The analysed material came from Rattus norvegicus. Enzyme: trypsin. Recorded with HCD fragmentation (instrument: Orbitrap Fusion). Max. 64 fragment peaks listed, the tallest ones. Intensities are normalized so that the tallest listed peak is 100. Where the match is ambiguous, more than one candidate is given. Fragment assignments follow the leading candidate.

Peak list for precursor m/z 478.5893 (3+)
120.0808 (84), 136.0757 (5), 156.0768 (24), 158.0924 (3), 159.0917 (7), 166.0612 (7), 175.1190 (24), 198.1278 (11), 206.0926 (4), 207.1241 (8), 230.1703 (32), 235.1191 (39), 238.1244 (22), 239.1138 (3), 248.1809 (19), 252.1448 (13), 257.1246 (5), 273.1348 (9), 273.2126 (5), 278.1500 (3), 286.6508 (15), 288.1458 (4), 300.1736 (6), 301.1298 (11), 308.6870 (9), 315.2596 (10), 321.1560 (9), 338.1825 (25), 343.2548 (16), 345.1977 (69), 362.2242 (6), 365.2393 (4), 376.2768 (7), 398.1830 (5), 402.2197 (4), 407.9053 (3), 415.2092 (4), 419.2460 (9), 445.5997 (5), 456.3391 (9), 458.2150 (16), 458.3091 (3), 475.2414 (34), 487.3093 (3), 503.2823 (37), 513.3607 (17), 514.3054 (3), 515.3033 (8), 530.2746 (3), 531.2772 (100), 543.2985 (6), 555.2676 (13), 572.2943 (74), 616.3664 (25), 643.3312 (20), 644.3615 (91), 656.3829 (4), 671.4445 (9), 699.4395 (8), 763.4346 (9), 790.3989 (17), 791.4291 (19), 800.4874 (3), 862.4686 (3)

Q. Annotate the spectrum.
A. immonium F = 120.0808, immonium Y = 136.0757, y1-NH3 = 158.0924, immonium W = 159.0917, y1 = 175.1190, internal-PH-CO = 207.1241, cleaved tag = 230.1703, internal-PH = 235.1191, y3++ = 238.1244, internal-HY-CO = 273.1348, y4++ = 286.6508, internal-WL = 300.1736, internal-HY = 301.1298, y2-NH3 = 321.1560, y2 = 338.1825, b1 = 345.1977, internal-PHY = 398.1830, y3-NH3 = 458.2150, y3 = 475.2414, a2 = 503.2823, b2 = 531.2772, y4-NH3 = 555.2676, y4 = 572.2943, a3 = 616.3664, y5 = 643.3312, b3 = 644.3615, a4 = 763.4346, y6 = 790.3989, b4 = 791.4291, b5 = 862.4686

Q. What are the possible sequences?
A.
  [TMT6plex]-DWLFAPHYR, 0.99